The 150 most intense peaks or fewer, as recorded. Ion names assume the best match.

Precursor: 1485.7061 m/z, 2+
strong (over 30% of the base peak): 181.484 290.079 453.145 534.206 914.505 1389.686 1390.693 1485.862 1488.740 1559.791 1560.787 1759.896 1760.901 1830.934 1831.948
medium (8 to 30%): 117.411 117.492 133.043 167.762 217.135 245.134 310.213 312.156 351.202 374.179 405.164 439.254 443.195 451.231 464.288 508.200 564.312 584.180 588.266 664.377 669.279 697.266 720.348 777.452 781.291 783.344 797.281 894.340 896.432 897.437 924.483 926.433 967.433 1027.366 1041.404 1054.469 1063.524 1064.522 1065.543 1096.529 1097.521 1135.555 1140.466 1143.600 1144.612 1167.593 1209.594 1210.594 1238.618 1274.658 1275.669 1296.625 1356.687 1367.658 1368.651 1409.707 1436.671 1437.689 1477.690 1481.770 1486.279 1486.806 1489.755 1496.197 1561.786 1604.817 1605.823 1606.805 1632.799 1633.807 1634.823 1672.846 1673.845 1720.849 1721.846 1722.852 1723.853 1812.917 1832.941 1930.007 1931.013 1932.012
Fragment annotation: 351.202 -> y3; 464.288 -> y4; 664.377 -> y6; 777.452 -> y7; 914.505 -> y8; 1143.600 -> y10; 1274.658 -> y11; 1389.686 -> y12; 1488.740 -> y13; 1559.791 -> y14; 1672.846 -> y15; 1759.896 -> y16; 1830.934 -> y17; 1930.007 -> y18; 245.134 -> b2; 405.164 -> b3; 534.206 -> b4; 697.266 -> b5; 1041.404 -> b8; 1140.466 -> b9; 1812.917 -> y17-H2O; 894.340 -> b7-H2O; 217.135 -> a2; 290.079 -> int C[Carbamidomethyl]E; 451.231 -> int HLAE; 453.145 -> int C[Carbamidomethyl]EY; 508.200 -> int EYSQ; 133.043 -> imm C(cam); 1144.612 -> y10 isotope; 1275.669 -> y11 isotope; 1390.693 -> y12 isotope; 1489.755 -> y13 isotope; 1560.787 -> y14 isotope; 1561.786 -> y14 2nd isotope; 1673.845 -> y15 isotope; 1760.901 -> y16 isotope; 1831.948 -> y17 isotope; 1832.941 -> y17 2nd isotope; 1931.013 -> y18 isotope; 1932.012 -> y18 2nd isotope
Potential peptides:
  MIC[Carbamidomethyl]EYSQEVASIAVDMTQHLAEIFGK (near certain)
Calculated mass: 2969.3973 Da | Precursor mass error: +0.1 ppm | Explained intensity: 56% | Bond coverage: 18 of 25 | Protein: Importin-8 (IPO8, O15397) | Protein positions: 566-591

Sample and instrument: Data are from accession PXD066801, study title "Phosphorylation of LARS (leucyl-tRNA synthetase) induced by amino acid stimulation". The sample originates from Homo sapiens. Sample details: strain: HEK293T; material: cells; genotype: overexpression of FLAG-tagged LARS; extract: anti-FLAG affinity purification, in-gel digest of LARS band. Digestion: trypsin. MS/MS acquired on Orbitrap Eclipse.